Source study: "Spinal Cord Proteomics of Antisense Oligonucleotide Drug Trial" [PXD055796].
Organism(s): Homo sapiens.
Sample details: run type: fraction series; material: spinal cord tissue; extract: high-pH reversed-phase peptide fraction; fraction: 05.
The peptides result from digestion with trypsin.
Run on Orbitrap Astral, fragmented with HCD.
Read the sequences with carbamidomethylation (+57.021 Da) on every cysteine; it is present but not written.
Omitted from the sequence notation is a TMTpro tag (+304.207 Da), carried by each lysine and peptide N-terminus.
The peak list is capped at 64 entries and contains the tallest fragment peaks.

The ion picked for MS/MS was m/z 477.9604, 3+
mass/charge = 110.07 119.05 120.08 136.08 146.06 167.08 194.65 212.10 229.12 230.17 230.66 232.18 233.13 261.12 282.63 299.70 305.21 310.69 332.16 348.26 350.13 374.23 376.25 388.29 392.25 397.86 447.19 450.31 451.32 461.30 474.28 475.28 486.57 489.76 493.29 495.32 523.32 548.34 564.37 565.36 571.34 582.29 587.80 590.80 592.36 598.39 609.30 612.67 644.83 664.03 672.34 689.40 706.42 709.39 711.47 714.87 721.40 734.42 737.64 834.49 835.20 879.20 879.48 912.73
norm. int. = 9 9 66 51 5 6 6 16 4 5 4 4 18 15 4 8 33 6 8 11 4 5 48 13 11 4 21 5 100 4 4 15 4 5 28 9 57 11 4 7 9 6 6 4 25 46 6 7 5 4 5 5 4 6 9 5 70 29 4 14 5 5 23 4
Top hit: STVELFK - 0.80 or STVEIFK - 0.20
The I/L forms fit the peaks equally well.
Measured neutral mass: 1430.859 Da
Explained peaks for the first candidate: 120.08 immonium F; 229.12 internal VE; 299.70 y2^2+; 305.21 whole tag; 392.25 b1; 451.32 y1; 475.28 b2-H2O; 493.29 b2; 564.37 a3; 592.36 b3; 598.39 y2; 711.47 y3; 721.40 b4; 834.49 b5